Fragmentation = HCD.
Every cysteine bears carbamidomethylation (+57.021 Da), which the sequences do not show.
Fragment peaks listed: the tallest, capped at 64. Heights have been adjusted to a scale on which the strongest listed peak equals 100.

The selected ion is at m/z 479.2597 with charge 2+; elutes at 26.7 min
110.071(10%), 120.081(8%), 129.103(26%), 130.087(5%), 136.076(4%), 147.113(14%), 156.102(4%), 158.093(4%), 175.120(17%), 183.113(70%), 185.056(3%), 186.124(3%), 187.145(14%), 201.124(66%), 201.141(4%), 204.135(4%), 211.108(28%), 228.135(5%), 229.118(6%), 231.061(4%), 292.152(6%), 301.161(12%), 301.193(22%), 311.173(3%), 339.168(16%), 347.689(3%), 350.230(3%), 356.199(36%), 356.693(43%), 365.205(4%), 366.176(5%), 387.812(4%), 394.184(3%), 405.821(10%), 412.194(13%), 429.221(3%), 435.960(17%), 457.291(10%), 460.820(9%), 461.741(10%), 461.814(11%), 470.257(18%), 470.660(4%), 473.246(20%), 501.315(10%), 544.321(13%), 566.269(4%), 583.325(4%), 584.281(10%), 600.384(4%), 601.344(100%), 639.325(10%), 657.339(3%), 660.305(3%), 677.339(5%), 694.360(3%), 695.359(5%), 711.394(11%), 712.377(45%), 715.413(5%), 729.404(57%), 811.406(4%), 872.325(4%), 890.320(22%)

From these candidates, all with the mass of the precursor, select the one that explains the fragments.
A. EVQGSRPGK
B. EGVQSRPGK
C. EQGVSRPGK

A. Matched b and y ions per candidate: 10 for A, 6 for B and 6 for C.

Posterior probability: 0.99
Ion assignments: 129.103: y1-H2O | 130.087: y1-NH3 | 147.113: y1 | 186.124: y2-H2O | 201.124: a2 | 204.135: y2 | 211.108: b2-H2O | 228.135: int. VQ | 229.118: b2 | 301.161: int. GSR | 339.168: b3-H2O | 356.199: y7-H2O++ | 356.693: y7-NH3++ | 365.205: y7++ | 429.221: int. QGSR | 457.291: y4 | 470.257: precursor-H2O++ | 544.321: y5 | 601.344: y6 | 639.325: b6-H2O | 657.339: b6 | 711.394: y7-H2O | 712.377: y7-NH3 | 729.404: y7 | 811.406: b8